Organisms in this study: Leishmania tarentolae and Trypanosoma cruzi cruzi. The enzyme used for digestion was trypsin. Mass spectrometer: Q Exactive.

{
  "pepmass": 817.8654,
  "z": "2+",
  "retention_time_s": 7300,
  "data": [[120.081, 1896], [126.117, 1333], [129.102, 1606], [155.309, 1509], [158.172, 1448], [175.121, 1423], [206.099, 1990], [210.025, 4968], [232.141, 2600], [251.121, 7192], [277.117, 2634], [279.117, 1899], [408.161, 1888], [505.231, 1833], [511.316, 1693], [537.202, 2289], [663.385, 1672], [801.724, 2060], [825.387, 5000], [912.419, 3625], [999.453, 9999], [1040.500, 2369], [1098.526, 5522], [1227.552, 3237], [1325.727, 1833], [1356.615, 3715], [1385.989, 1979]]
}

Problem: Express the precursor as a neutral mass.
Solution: First m/z − 1.00728, then × 2: 1633.716 Da.

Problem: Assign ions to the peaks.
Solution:
175.121: y(1) +R
232.141: y(2) +G
825.387: y(7)
912.419: y(8) +S
999.453: y(9) +S
1098.526: y(10) +V
1227.552: y(11) +E
1356.615: y(12) +E
279.117: b(2) +MF
408.161: b(3) +E
537.202: b(4) +E
251.121: a(2)
277.117: FE internal
505.231: FEEV internal
120.081: immonium F

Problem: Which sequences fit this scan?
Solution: MFEEVSSPFAYDGR (99%)

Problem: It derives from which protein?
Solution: Uncharacterized protein (C3747_9g87, A0A2V2XLE3, Trypanosoma cruzi), residues 191 to 204; it is shared, with other genes numbering 2.

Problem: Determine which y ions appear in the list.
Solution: y1, y2, y7, y8, y9, y10, y11 and y12.

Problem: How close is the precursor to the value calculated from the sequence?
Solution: With a calculated m/z of 817.8614, the error comes to +4.9 ppm.

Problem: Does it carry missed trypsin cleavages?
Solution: Zero missed sites.